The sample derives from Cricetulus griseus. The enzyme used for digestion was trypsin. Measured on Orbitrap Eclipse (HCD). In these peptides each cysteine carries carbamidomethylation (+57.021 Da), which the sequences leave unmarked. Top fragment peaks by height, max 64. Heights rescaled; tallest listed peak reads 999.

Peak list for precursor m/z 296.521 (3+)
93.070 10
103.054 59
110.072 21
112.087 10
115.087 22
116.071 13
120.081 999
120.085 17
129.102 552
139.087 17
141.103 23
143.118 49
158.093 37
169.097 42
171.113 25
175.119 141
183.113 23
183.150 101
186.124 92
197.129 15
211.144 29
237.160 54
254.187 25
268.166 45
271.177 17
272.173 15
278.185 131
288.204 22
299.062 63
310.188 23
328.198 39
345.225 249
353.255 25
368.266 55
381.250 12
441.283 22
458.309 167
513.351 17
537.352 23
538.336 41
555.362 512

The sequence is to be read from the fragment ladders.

The uncharged mass of the precursor at m/z 296.521 (3+) is 886.541 Da.

y series (read from the C-terminus; start 19.018, water plus a proton):
y1 175.119: +156.101 = R
y2 288.204: +113.085 = L/I
y3 345.225: +57.021 = G
y4 458.309: +113.084 = L/I
y5 555.362: +97.053 = P
Between the last y ion and the whole peptide (MH+): 332.19 = unidentified residues

What the steps support is <gap 332.19>PLGLR; they leave the rest open. L is written for L/I.

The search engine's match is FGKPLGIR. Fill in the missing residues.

332.19 Da is FGK, whose residues add up to 332.185.
Total: 886.539 Da calculated, 886.541 Da from the precursor.

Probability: 0.99
Fragment matches:
112.09  immonium R-NH3
120.08  immonium F
143.12  int. LG-CO
158.09  y1-NH3
171.11  int. LG
175.12  y1
183.15  int. PL-CO
186.12  int. GK
211.14  int. PL
268.17  int. PLG
271.18  y2-NH3
278.19  y5++
288.20  y2
328.20  y3-NH3
345.23  y3
381.25  int. PLGI
441.28  y4-NH3
458.31  y4
538.34  y5-NH3
555.36  y5